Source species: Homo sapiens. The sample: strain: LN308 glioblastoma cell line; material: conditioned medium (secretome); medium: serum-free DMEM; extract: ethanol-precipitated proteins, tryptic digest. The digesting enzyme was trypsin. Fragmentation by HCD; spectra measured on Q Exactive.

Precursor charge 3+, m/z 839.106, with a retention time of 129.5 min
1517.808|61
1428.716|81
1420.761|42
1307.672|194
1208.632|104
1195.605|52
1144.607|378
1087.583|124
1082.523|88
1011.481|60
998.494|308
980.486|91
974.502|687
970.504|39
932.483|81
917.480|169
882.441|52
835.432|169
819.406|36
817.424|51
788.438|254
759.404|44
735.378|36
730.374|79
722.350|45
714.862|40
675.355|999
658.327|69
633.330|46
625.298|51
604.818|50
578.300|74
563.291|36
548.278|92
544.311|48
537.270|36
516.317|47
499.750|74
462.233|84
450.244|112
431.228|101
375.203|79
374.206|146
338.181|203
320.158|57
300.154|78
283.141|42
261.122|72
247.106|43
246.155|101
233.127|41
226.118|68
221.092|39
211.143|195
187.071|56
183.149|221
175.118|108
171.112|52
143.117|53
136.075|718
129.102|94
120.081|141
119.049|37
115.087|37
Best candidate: (+26)-YGKSPYLYPLYGLGELPQGFAR [0.75]
Neutral mass: 2514.296 Da
Matched peaks: imm(F) at 120.081, imm(Y) at 136.075, internal GL-CO at 143.117, internal GL at 171.112, y1 at 175.118, internal PL-CO at 183.149, internal GE at 187.071, internal PL at 211.143, internal YG at 221.092, internal PQ at 226.118, internal PY-CO at 233.127, y2 at 246.155, b2 at 247.106, internal PY at 261.122, internal PQG at 283.141, internal LGE at 300.154, y6^2+ at 338.181, internal PYL at 374.206, b3 at 375.203, internal PLYG at 431.228, y4 at 450.244, b4 at 462.233, b8^2+ at 499.750, internal PYLY at 537.270, internal PLYGL at 544.311, b9^2+ at 548.278, y5 at 578.300, b10^2+ at 604.818, y6-NH3 at 658.327, y6 at 675.355, b12^2+ at 714.862, b6 at 722.350, y14^2+ at 759.404, y7 at 788.438, b7-H2O at 817.424, b7 at 835.432, y8 at 917.480, y17-NH3^2+ at 970.504, y9 at 974.502, b8-H2O at 980.486, b8 at 998.494, y10 at 1087.583, y11 at 1144.607, b10 at 1208.632, y12 at 1307.672, y13 at 1420.761, b12 at 1428.716, y14 at 1517.808